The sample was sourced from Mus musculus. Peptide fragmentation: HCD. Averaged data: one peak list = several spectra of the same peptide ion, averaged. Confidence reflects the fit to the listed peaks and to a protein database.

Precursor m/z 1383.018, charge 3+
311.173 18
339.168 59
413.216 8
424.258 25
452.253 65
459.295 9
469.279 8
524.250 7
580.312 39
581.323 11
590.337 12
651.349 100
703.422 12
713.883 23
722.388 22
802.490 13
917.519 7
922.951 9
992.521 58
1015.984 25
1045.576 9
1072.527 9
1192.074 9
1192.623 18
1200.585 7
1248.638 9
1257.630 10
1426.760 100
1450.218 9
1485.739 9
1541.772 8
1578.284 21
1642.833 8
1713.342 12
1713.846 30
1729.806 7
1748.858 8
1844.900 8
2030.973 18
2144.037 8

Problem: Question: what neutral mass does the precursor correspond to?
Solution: 4146.032 Da, obtained as 3 × (m/z − 1.00728).

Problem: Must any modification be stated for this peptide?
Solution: Yes. Modification list: cyclisation to pyroglutamate on Q1.

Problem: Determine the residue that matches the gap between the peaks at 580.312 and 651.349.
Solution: The peaks are 71.037 apart, matching alanine (A) with residue mass 71.037.

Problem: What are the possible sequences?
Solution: {"Q[Gln->pyro-Glu]NLLQAAGNVGQASGELLQQIGESDTDPHFQDVLMQLAK": "very high"}

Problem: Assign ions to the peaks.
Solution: a3 311.173, b3 339.168, a4 424.258, b4 452.253, y4 459.295, internal NLLQ 469.279, b5 580.312, b5 iso1 581.323, y5 590.337, b6 651.349, y6 703.422, y12^2+ 713.883, b7 722.388, y7 802.490, y8 917.519, y16^2+ 922.951, b10 992.521, y18^2+ 1015.984, y9 1045.576, y19^2+ 1072.527, y21-NH3^2+ 1192.074, y21^2+ 1200.585, b13 1248.638, y12 1426.760, y26^2+ 1450.218, y27^2+ 1485.739, y29^2+ 1578.284, y14 1642.833, y32^2+ 1713.342, y32^2+ iso1 1713.846, y33^2+ 1748.858, y16 1844.900, y18 2030.973, y19 2144.037

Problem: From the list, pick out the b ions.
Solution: b3, b4, b5, b6, b7, b10 and b13.

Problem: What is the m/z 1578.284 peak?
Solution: That's y29^2+ at m/z 1578.284, in other words the last 29 residues (GQASGELLQQIGESDTDPHFQDVLMQLAK), charge 2+.

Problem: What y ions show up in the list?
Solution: y4, y5, y6, y7, y8, y9, y12, y14, y16, y18, y19, y21, y26, y27, y29, y32 and y33.